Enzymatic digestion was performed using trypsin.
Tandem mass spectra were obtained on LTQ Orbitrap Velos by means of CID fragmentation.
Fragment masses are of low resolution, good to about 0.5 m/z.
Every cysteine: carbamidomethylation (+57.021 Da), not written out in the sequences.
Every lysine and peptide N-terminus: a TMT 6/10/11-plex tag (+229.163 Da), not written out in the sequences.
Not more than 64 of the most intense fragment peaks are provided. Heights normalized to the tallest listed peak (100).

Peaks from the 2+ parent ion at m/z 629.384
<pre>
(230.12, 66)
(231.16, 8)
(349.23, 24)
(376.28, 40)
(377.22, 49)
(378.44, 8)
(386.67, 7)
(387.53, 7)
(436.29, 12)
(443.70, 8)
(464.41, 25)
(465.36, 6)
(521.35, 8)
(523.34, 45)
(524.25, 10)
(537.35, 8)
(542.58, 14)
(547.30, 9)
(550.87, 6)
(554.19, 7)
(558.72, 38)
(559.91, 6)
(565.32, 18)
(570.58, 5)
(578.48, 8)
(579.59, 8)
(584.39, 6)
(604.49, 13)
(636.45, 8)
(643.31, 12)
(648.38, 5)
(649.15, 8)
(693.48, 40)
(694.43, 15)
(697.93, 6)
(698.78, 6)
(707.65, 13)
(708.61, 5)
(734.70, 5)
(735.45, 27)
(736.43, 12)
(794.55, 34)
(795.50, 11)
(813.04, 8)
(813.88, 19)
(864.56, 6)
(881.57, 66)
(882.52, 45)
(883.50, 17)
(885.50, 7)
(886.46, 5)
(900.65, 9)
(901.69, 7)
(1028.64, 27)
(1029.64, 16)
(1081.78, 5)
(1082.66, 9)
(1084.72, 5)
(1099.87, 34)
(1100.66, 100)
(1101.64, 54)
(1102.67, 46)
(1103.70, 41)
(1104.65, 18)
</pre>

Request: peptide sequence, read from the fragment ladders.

The precursor ion (m/z 629.384, charge 2+) has a neutral mass of 1256.753 Da.

We read the y series from the C-terminus, starting from water plus a proton (19.018):
y1 376.28: +357.26 = K(+229.16)
y2 523.34: +147.06 = F
y3 636.45: +113.11 = L/I
y4 693.48: +57.03 = G
y5 794.55: +101.07 = T
y6 881.57: +87.02 = S
From the end of the y ladder to the whole peptide (MH+): 376.19 = F with the terminal +229.16

b series read N-terminus first; origin at a proton (1.007):
b1 377.22: +376.21 = F with the terminal +229.16
b2 464.41: +87.19 = S
b3 565.32: +100.91 = T
b5 735.45: +170.13 = perhaps A + V, or G + L/I (order unknown)
The whole peptide (MH+ - H2O) lies 504.30 above the last b ion, matching perhaps F + K(+229.16), or K(+229.16) + M(+15.99) (order unknown)

Calculated mass 1256.753 Da; matched peptide FSTGLFK. The mass differences alone cannot distinguish L from I.

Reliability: firm
Peak labels: 376.28 [y1], 523.34 [y2], 636.45 [y3], 693.48 [y4], 794.55 [y5], 881.57 [y6], 377.22 [b1], 464.41 [b2], 565.32 [b3], 735.45 [b5], 547.30 [b3-H2O], 349.23 [a1], 436.29 [a2], 537.35 [a3], 465.36 [b2 isotope], 524.25 [y2 isotope], 694.43 [y4 isotope], 736.43 [b5 isotope], 795.50 [y5 isotope]